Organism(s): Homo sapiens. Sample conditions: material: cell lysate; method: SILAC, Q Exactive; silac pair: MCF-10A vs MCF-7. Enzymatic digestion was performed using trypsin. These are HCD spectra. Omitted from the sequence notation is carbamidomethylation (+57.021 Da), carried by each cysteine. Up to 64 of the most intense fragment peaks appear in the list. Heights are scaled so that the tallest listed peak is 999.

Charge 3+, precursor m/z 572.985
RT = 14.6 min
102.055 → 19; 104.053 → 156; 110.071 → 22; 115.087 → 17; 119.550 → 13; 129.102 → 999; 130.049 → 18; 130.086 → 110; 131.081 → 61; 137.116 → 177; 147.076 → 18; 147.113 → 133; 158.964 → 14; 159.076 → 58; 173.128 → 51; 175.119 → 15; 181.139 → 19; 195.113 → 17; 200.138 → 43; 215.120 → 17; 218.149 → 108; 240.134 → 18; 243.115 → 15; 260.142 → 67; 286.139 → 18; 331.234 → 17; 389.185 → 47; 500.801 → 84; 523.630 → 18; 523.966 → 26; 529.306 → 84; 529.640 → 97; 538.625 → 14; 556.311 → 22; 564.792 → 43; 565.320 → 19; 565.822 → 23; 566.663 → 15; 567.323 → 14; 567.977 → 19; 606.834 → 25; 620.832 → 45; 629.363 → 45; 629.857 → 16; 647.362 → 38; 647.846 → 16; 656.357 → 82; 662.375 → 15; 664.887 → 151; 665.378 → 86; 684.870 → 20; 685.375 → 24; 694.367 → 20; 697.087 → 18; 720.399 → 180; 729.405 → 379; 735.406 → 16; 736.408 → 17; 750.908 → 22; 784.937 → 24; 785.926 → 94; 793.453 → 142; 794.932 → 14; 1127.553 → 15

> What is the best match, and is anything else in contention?
MKEAKEKRQEQIAK
Certainty: 99%
Next best: none

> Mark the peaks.
* 147.113 = y1+
* 218.149 = y2+
* 331.234 = y3+
* 500.801 = y8++
* 629.363 = y10++
* 664.887 = y11++
* 729.405 = y12++
* 793.453 = y13++
* 529.306 = y13+++
* 260.142 = b2+
* 389.185 = b3+
* 565.320 = b9++
* 785.926 = b13++
* 129.102 = y1-H2O+
* 130.086 = y1-NH3+
* 200.138 = y2-H2O+
* 720.399 = y12-H2O++
* 784.937 = y13-NH3++
* 243.115 = b2-NH3+
* 556.311 = b9-H2O++
* 620.832 = b10-H2O++
* 102.055 = imm. E
* 104.053 = imm. M
* 529.640 = y13+++ isotope
* 565.822 = b9++ isotope